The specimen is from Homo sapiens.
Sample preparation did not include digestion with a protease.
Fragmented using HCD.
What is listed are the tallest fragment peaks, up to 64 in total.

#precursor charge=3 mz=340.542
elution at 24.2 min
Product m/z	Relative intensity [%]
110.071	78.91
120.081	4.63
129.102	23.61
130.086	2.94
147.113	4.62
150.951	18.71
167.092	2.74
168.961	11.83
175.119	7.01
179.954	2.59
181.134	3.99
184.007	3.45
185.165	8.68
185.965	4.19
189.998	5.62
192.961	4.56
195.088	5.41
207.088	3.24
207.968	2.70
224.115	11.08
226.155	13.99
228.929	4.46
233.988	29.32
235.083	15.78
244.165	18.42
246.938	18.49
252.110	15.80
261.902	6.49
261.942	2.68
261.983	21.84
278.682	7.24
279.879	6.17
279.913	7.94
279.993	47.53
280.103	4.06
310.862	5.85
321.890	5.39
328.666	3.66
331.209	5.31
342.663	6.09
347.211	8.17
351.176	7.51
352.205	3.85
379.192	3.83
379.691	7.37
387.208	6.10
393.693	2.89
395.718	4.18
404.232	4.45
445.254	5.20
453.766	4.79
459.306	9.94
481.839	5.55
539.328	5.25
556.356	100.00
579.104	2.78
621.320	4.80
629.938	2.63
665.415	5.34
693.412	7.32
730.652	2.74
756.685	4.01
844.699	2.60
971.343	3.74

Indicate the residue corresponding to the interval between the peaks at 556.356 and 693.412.
Observed 137.056, residue mass 137.059, matched to histidine (H).

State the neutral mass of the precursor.
The m/z less the proton mass (1.00728), all multiplied by 3, is 1018.604 Da.

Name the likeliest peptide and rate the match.
IVNHPKVGR
Certainty: confident, 99%

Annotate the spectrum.
175.12	y(1)
331.21	y(3)
459.31	y(4)
556.36	y(5)
278.68	y(5)++
693.41	y(6)
347.21	y(6)++
404.23	y(7)++
453.77	y(8)++
539.33	y(5)-NH3
395.72	y(7)-NH3++
445.25	y(8)-NH3++
185.17	a(2)
351.18	internal VNH
110.07	imm. H

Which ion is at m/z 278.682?
The m/z 278.682 peak is y(5)++, meaning the last 5 residues (PKVGR), charge 2+.